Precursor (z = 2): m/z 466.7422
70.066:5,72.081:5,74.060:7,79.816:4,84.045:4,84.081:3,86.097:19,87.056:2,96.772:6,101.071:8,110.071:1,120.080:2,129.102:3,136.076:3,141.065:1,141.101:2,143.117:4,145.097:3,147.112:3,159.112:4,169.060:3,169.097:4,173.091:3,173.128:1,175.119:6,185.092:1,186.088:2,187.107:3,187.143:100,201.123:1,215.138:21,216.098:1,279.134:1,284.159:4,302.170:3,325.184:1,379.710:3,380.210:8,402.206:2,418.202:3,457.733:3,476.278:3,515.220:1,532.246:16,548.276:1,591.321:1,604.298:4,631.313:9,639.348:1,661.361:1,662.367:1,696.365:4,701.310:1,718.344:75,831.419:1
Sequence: TLSVNNER
Assignment confidence: 99%
Modifications: none | Calculated monoisotopic mass: 931.4723 Da | Precursor error: -2.6 ppm | Explained intensity: 76% | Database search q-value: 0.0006 | Measured neutral mass: 931.470 Da | Stretches of unproven order: T1-L2, N6-E7
Peaks accounted for: 72.081 [immonium V], 74.060 [a_1], 84.045 [immonium E-H2O], 86.097 [immonium L/I], 87.056 [immonium N], 159.112 [internal-SV-CO], 169.097 [internal-SV-H2O], 173.128 [internal-LS-CO], 175.119 [y_1], 187.107 [internal-SV], 187.143 [a_2], 201.123 [internal-LS], 215.138 [b_2], 284.159 [b_3-H2O], 302.170 [b_3], 418.202 [y_3], 457.733 [precursor-H2O 2+], 515.220 [y_4-NH3], 532.246 [y_4], 631.313 [y_5], 718.344 [y_6]

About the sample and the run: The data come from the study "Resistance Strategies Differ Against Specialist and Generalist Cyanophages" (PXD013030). Recorded for this sample: organism: Synechococcus; treatment: cyanophage infection. Peptides were generated by digestion with trypsin. The fragmentation method was HCD, and the measurements were made on Q Exactive.